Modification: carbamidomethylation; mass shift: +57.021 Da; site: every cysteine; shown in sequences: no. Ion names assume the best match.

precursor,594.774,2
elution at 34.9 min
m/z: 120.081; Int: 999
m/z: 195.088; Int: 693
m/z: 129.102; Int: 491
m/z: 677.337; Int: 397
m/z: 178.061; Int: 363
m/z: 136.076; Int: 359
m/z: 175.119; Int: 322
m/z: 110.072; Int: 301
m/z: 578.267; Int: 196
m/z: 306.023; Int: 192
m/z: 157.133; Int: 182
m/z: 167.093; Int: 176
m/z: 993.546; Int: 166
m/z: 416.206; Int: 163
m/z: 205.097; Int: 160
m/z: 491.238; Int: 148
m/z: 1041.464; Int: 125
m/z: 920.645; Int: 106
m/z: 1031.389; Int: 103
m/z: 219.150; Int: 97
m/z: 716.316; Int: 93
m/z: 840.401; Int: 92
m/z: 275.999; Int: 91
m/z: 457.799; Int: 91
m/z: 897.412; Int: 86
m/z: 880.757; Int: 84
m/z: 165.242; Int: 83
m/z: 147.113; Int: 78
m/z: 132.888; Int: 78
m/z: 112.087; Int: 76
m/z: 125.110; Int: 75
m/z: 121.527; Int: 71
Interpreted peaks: {"120.081": "immonium F", "677.337": "y6", "136.076": "immonium Y", "175.119": "y1", "578.267": "y5", "416.206": "y3-H2O", "205.097": "b2", "491.238": "y4", "1041.464": "y10", "840.401": "y7", "897.412": "y8", "112.087": "immonium R-NH3"}
Candidate sequences: {"FGSGYVSGW[+15.9949]GR": 0.70}

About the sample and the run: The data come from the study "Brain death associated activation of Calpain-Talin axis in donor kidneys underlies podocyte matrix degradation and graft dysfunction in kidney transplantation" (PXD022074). Sample organism: Homo sapiens. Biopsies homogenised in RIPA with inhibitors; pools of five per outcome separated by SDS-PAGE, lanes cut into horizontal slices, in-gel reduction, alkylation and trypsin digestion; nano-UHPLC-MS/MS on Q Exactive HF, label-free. Sample conditions: run type: fraction series; material: kidney cortex biopsy, pooled; fraction: gel slice 12. Peptides were produced with trypsin as the protease. Analysis was carried out on Q Exactive HF.